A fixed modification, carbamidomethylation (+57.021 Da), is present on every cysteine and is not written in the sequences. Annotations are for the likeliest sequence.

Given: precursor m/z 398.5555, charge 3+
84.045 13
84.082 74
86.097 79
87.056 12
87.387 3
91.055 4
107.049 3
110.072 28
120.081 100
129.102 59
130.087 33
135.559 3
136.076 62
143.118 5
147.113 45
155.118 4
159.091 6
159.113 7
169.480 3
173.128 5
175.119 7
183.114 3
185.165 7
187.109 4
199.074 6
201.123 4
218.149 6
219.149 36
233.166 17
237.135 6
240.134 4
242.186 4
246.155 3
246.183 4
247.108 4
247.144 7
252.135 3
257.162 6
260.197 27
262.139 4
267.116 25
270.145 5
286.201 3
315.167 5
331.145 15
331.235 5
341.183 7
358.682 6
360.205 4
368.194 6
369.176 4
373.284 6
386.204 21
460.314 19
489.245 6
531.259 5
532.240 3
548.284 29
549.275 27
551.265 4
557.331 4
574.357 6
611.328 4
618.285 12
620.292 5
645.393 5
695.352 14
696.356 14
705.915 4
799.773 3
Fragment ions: y1 +K (147.11), y2 +L (260.20), y3 +L (373.28), y4 +S (460.31), y5 +N (574.36), y6 +A (645.39), b2 +KQ (257.16), b3 +E (386.20), y1-H2O (129.10), y1-NH3 (130.09), y2-H2O (242.19), y5-NH3 (557.33), b2-NH3 (240.13), b2-H2O^2 (120.08), b3-H2O (368.19), b3-NH3 (369.18), b4-H2O (531.26), b4-NH3 (532.24), internal-SL-CO (173.13), internal-SL-H2O (183.11), internal-SL (201.12), internal-NSL (315.17), imm E-H2O (84.05), imm K-NH3 (84.08), imm L/I (86.10), imm N (87.06), imm Y (136.08)
Peptide matches:
* KQEYANSLLK (0.99)
Modified residues: none | Elemental formula: C53H88N14O17 | Theoretical neutral mass: 1192.6452 Da | Bonds covered: 8 of 9 | Species: Helicobacter pylori | Neutral mass: 1192.645 Da

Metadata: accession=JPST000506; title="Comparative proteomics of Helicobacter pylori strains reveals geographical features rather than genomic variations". Proteins were cut into peptides with trypsin.